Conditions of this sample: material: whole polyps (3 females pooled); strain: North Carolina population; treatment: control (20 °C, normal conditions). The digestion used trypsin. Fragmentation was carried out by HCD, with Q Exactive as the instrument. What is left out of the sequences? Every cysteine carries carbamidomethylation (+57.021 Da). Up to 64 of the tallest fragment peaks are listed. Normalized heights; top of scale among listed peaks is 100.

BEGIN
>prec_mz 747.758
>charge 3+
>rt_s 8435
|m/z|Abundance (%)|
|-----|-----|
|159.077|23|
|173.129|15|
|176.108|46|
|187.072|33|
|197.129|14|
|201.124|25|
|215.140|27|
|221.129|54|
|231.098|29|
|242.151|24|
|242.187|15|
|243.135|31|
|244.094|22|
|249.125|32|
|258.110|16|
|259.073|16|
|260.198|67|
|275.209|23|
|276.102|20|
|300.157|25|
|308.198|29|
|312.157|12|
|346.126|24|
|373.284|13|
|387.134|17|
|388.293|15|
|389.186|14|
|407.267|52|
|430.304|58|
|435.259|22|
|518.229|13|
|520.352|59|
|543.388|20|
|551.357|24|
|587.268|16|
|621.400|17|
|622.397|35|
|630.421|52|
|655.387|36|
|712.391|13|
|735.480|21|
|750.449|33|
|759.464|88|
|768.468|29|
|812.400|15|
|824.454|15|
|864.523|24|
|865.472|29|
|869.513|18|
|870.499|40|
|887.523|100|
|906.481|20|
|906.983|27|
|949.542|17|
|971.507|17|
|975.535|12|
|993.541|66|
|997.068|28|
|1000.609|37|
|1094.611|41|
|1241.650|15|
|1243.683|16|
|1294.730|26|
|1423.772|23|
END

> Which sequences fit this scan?
- FTPPLVITEDQLQESIGIIK (prob. 0.99)

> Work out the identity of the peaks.
260.198 → y2
373.284 → y3
430.304 → y4
543.388 → y5
630.421 → y6
759.464 → y7
887.523 → y8
1000.609 → y9
1243.683 → y11
997.068 → y18++
249.125 → b2
655.387 → b6
768.468 → b7
869.513 → b8
1241.650 → b11
242.187 → y2-H2O
870.499 → y8-NH3
435.259 → y8-H2O++
221.129 → a2
173.129 → internal SI-CO
197.129 → internal IT-H2O
201.124 → internal SI
215.140 → internal IT
231.098 → internal TE
242.151 → internal QL
244.094 → internal DQ
258.110 → internal QE
308.198 → internal PPL
346.126 → internal TED
407.267 → internal PPLV
520.352 → internal PPLVI
621.400 → internal PPLVIT

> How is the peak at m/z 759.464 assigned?
The peak at m/z 759.464 belongs to y7, i.e. the last 7 residues (ESIGIIK), charge 1+.

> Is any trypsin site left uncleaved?
None present.